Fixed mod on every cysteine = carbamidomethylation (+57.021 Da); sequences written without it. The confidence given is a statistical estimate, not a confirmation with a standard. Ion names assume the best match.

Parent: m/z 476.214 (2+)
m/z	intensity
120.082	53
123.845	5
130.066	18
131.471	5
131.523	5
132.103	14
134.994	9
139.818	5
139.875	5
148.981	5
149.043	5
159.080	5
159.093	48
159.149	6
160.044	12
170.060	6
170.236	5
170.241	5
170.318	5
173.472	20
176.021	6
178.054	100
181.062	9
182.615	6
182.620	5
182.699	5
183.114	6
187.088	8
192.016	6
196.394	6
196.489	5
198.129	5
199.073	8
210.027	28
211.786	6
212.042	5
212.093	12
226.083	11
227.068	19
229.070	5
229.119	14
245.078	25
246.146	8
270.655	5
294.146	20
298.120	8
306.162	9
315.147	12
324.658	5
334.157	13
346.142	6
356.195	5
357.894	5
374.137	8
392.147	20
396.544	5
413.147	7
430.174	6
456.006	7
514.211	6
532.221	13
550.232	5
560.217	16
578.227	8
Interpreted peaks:
y1 +L: 132.103
y2 +N: 246.146
b2 +ED: 245.078
b3 +F: 392.147
b4 +W: 578.227
y2-17: 229.119
y3-18: 356.195
b2-18: 227.068
b3-18: 374.137
b4-18: 560.217
a4: 550.232
imm. F: 120.082
imm. W: 159.093
First choice: EDFWQNL, probability 98%
Calculated monoisotopic mass: 950.4134 Da; Intensity explained: 33%; Source protein: 3-oxoacyl-(Acyl-carrier-protein) synthase, KASII (KsCSTR_20960, A0A6G7GPN6); Protein positions: 22-28; Cleavage: one end was not made by the enzyme

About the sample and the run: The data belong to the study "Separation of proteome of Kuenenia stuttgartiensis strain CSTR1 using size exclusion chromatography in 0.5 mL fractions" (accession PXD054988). Species: Candidatus Kuenenia stuttgartensis. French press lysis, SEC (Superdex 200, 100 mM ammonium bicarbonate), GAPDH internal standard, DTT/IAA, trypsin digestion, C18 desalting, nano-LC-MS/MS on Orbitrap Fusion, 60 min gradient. Conditions of this sample: run type: fraction series; strain: CSTR1; material: cell extract; extract: size exclusion fraction F17 (0.5 mL); fraction: F17. Proteolytic enzyme: trypsin. MS2 spectra: HCD, acquired on Orbitrap Fusion.